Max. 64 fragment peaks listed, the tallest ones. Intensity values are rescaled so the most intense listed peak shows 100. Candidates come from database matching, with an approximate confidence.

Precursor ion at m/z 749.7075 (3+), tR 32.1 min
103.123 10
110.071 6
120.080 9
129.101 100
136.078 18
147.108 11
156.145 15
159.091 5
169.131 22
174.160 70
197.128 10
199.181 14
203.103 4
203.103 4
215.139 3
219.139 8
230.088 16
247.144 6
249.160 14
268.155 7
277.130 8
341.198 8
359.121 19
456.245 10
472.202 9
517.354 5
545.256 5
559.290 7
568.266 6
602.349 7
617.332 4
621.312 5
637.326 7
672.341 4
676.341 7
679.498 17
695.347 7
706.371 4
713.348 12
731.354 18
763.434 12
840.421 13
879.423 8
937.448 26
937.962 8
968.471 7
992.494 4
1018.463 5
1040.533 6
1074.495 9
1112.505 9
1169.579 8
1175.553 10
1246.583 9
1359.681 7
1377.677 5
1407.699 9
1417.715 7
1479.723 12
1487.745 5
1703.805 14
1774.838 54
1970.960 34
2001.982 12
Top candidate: LYPVASEQLATHGQDFESVR
Assignment confidence: 0.99
PTMs: none; Chemical formula: C99H151N27O33; Calculated mass: 2246.0968 Da; Mass error: +1.7 ppm; Cleavages seen: 11 of 19; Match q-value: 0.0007; Measured neutral mass: 2246.101 Da
Assignments: {"y5+": 637.326, "y8+": 937.448, "y9+": 1074.495, "y10+": 1175.553, "y11+": 1246.583, "y12+": 1359.681, "y13+": 1487.745, "y15+": 1703.805, "y16+": 1774.838, "y18+": 1970.960, "b16++": 879.423, "a2+": 249.160, "immonium H": 110.071, "immonium F": 120.080, "immonium Y": 136.078}

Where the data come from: The proteins underwent trypsin digestion.